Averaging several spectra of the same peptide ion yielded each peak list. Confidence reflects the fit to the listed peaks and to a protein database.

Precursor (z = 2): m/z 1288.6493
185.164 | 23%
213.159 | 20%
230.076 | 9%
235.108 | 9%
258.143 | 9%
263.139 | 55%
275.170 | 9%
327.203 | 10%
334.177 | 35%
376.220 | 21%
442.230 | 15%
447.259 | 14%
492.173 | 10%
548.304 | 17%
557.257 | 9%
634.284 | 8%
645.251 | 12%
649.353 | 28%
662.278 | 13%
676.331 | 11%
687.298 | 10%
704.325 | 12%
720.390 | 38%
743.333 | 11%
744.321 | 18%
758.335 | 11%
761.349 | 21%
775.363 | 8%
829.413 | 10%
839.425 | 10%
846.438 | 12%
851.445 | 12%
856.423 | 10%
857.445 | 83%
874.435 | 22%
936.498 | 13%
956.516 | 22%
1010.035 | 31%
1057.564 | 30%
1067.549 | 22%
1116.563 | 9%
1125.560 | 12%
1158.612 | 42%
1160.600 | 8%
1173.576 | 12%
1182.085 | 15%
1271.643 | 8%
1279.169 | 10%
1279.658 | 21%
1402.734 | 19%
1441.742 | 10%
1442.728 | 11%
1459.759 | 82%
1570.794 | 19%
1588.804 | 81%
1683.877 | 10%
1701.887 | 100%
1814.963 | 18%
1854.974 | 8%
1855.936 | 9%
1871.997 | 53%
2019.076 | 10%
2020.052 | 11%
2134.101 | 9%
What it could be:
#1 VIN(+0.98)DN(+0.98)FGIIEGLMTTVHATTATQK - 0.99
Matched intensity: 71%
Backbone bonds with an ion: 19 of 23
Protein's organism: Escherichia coli
Annotated peaks: a(2) = 185.164 | b(2) = 213.159 | y(2)-NH3 = 258.143 | y(2) = 275.170 | y(3) = 376.220 | y(4) = 447.259 | y(5) = 548.304 | y(6) = 649.353 | b(6)-H2O = 687.298 | y(7) = 720.390 | b(7)-H2O = 744.321 | y(16) 2+ = 851.445 | y(8) = 857.445 | y(18) 2+ = 936.498 | y(9) = 956.516 | y(19) 2+ = 1010.035 | y(10) = 1057.564 | y(20) 2+ = 1067.549 | y(11) = 1158.612 | y(22)-H2O 2+ = 1173.576 | y(12)-H2O = 1271.643 | p-H2O 2+ = 1279.658 | y(13) = 1402.734 | y(14)-H2O = 1441.742 | y(14)-NH3 = 1442.728 | y(14) = 1459.759 | y(15)-H2O = 1570.794 | y(15) = 1588.804 | y(16)-H2O = 1683.877 | y(16) = 1701.887 | y(17) = 1814.963 | y(18)-NH3 = 1854.974 | y(18) = 1871.997 | y(19) = 2019.076 | y(19) isotope = 2020.052 | y(20) = 2134.101

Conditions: Sample origin: Escherichia coli. Peptides were fragmented with HCD.